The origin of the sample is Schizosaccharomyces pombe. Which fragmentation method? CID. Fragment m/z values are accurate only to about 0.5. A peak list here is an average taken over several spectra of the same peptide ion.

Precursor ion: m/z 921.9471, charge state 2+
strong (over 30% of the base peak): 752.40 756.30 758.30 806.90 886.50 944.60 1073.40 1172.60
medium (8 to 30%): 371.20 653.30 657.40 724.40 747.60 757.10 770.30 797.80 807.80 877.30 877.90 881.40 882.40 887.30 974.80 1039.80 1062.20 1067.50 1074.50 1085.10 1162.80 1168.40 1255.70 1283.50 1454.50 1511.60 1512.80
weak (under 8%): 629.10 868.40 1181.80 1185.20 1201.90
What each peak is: 371.20 -> y3, 657.40 -> y6, 758.30 -> y7, 944.60 -> y8, 1073.40 -> y9, 1172.60 -> y10, 1511.60 -> y13, 756.30 -> y13^2, 806.90 -> y14^2, 770.30 -> b7, 797.80 -> y14-H2O^2, 653.30 -> b6-H2O, 752.40 -> b7-H2O, 881.40 -> b8-H2O, 1067.50 -> b9-H2O, 1168.40 -> b10-H2O, 1283.50 -> b11-NH3, 1454.50 -> b13-H2O, 1074.50 -> y9 isotope
Proposed peptide: TETPELVEWTNGDPVR [99%]
Modified residues: none | Share of listed intensity explained: 65% | Bond coverage: 8 of 15 | Protein's organism: Schizosaccharomyces pombe